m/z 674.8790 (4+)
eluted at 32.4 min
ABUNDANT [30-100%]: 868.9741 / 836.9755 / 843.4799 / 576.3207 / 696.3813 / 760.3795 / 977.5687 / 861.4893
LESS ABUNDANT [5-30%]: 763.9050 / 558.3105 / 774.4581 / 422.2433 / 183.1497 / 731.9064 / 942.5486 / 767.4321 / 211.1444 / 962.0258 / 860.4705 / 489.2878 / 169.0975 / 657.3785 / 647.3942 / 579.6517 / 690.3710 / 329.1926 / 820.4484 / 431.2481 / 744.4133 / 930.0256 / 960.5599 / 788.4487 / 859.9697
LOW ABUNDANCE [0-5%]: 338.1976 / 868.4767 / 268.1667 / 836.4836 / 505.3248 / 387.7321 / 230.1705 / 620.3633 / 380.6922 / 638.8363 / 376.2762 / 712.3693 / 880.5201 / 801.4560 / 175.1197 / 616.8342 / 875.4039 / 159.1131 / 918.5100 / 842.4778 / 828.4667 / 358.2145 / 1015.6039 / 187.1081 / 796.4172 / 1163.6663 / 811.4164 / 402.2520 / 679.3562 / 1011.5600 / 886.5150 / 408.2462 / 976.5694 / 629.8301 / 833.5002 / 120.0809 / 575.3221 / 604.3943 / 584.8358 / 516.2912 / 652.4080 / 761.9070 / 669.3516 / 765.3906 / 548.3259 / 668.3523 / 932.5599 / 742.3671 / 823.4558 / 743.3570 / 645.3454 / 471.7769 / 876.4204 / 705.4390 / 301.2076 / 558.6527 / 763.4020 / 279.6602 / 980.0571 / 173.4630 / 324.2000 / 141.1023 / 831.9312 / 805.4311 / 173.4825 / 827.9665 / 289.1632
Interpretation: [TMT6plex]-ATSSVVSVPIFFK[TMT6plex]DPM[Oxidation]NINR
Certainty: near certain, 99%
PTMs: a TMT 6/10/11-plex tag on the N-terminus, a TMT 6/10/11-plex tag on K13 and oxidation on M16
Chemical formula: C116[13C]8H200N28[15N]2O34S
Monoisotopic mass: 2695.4773 Da
Precursor mass error: +3.6 ppm
Cleavages seen: 17 of 19
From protein: Flagellar associated protein (CHLRE_12g544450v5, A0A2K3D6N5)
Residues: 632-651
Observed mass: 2695.487 Da
Residues the ladder does not order: P15-M16, N17-I18
Annotated peaks: {"120.08": "immonium F", "159.11": "SV-CO internal", "169.10": "SV-H2O internal", "175.12": "y1", "183.15": "PI-CO internal", "187.11": "SV internal", "211.14": "PI internal", "230.17": "intact tag", "289.16": "y2", "301.21": "b1", "358.21": "PIF internal", "380.69": "y6++", "402.25": "b2", "489.29": "b3", "516.29": "y4", "548.33": "a4", "558.31": "b4-H2O", "576.32": "b4", "579.65": "y12+++", "584.84": "y8-CH4SO++", "616.83": "y8++", "620.36": "FK[TMT6plex]D internal", "652.41": "FFK[TMT6plex] internal", "657.38": "b5-H2O", "690.37": "y9++", "696.38": "y6-CH4SO", "731.91": "y10-CH4SO++", "743.36": "y6-NH3", "760.38": "y6", "763.91": "y10++", "767.43": "FFK[TMT6plex]D internal", "774.46": "b6", "788.45": "y11-CH4SO++", "820.45": "y11++", "833.50": "a7", "836.98": "y12-CH4SO++", "843.48": "b7-H2O", "859.97": "y12-H2O++", "860.47": "y12-H2O++ 13C", "861.49": "b7", "868.97": "y12++", "875.40": "y7", "886.52": "y13-CH4SO++", "918.51": "y13++", "930.03": "y14-CH4SO++", "932.56": "a8", "942.55": "b8-H2O", "960.56": "b8", "962.03": "y14++", "977.57": "PIFFK[TMT6plex]D internal", "1011.56": "y15++"}

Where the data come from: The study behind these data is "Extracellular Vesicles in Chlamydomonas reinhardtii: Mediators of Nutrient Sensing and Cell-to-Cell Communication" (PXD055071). Organism(s): Chlamydomonas reinhardtii. The sample: material: extracellular vesicles from culture medium. Digestion: trypsin. Spectra from Orbitrap Fusion, fragmentation method HCD.